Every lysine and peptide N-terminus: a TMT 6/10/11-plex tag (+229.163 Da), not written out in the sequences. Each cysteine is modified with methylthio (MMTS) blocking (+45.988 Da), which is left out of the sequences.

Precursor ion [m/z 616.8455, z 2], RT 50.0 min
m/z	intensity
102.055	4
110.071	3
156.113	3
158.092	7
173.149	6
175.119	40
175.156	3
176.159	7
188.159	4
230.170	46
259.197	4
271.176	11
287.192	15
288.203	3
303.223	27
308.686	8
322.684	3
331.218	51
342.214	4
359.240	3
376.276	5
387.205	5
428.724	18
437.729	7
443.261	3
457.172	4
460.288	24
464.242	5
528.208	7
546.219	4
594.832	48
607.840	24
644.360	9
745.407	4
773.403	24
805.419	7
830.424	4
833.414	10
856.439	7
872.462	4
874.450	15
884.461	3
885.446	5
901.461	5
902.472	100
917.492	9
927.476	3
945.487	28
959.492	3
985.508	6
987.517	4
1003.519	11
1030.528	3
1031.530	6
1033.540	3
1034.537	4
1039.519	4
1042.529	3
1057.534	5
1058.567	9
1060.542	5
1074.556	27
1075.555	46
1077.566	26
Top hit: TPS[Dehydrated]FETALR [strong]
PTMs: dehydration on S3 | Precursor error: +0.1 ppm | Explained intensity: 58% | Bond coverage: 7 of 8 | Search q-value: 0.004 | Protein match: Obscurin (Obscn, A2AAJ9) | Location: 7887-7895 | Neutral mass: 1231.676 Da
Peaks accounted for:
102.06	immonium E
158.09	y_1-17
175.12	y_1
230.17	tag ion
271.18	y_2-17
288.20	y_2
303.22	a_1
331.22	b_1
342.21	y_3-17
359.24	y_3
443.26	y_4-17
460.29	y_4
607.84	precursor-18^2
644.36	b_4
745.41	a_5
773.40	b_5
805.42	y_7
856.44	b_6-18
874.45	b_6
884.46	y_8-18
885.45	y_8-17
902.47	y_8
917.49	a_7
927.48	b_7-18
945.49	b_7
1058.57	b_8

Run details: The sample derives from Mus musculus. Sample conditions: strain: C57BL/6J; material: quadriceps muscle; extract: TiO2 phosphopeptide enrichment (acetyl-lysine flow-through); sex: female; mixed groups: young, aged, aged + Corylin, pooled reference. The digesting enzyme was trypsin. MS used: Orbitrap Fusion Lumos.